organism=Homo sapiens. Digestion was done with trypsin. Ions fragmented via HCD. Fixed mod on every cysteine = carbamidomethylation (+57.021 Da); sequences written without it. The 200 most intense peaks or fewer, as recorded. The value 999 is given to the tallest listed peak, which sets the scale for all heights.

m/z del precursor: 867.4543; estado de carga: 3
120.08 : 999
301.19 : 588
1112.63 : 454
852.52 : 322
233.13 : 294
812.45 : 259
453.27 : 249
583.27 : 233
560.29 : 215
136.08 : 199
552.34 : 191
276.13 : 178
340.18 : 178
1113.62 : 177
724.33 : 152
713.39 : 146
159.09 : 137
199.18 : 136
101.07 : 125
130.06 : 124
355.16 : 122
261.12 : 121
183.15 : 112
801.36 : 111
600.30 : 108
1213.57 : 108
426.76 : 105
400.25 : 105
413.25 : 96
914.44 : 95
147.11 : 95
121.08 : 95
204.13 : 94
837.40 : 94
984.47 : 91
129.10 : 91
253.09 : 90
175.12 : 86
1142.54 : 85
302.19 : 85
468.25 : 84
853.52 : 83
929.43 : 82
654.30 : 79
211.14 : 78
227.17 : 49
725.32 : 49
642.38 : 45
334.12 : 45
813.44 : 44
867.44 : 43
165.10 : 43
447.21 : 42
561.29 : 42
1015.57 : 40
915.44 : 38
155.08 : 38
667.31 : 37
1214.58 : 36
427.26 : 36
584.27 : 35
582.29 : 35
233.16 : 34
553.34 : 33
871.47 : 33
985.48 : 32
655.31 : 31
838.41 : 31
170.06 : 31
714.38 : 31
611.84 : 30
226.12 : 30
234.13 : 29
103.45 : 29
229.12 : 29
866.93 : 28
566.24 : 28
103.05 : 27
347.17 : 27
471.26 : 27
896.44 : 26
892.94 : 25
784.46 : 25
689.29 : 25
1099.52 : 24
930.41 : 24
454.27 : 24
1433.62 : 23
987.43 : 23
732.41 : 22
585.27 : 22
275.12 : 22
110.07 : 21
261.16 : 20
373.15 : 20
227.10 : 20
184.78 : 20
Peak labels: imm. Q at 101.07 | imm. F at 120.08 | imm. F isotope at 121.08 | y1-H2O at 129.10 | imm. Y at 136.08 | y1 at 147.11 | int PG at 155.08 | imm. W at 159.09 | int PI-CO at 183.15 | a2 at 199.18 | y2 at 204.13 | int PI at 211.14 | int PQ at 226.12 | b2 at 227.17 | int LD at 229.12 | int PY-CO at 233.13 | int PY-CO isotope at 234.13 | int PY at 261.12 | int FQ at 276.13 | y3 at 301.19 | y3 isotope at 302.19 | int WM[+15.9949] at 334.12 | int PIE at 340.18 | int AFQ at 347.17 | int PQE at 355.16 | int M[+15.9949]PQ at 373.15 | y4 at 400.25 | b3 at 413.25 | y8^2+ at 426.76 | y8^2+ isotope at 427.26 | int IWM[+15.9949] at 447.21 | int PIEI at 453.27 | int PQEL at 468.25 | int PYPI at 471.26 | int PIEIV at 552.34 | int PIEIV isotope at 553.34 | b4 at 560.29 | b4 isotope at 561.29 | int PQELD at 583.27 | int PQELD isotope at 584.27 | int PQELD 2nd isotope at 585.27 | int PYPIE at 600.30 | y11-H2O^2+ at 611.84 | y6 at 642.38 | int PQELDA at 654.30 | int PQELDA isotope at 655.31 | y8 at 852.52 | b7-H2O at 896.44 | b7 at 914.44 | b7 isotope at 915.44 | y9 at 1015.57 | y10 at 1112.63 | b9 at 1142.54
Potential peptides:
1. IIWM[+15.9949]PQELDAFQPYPIEIVPGK - 0.99
Modifications: oxidation on M4
Calculated mass: 2599.3396 Da
Precursor error: +0.6 ppm
Matched intensity: 73%
Protein's organism: Homo sapiens
Neutral mass: 2599.341 Da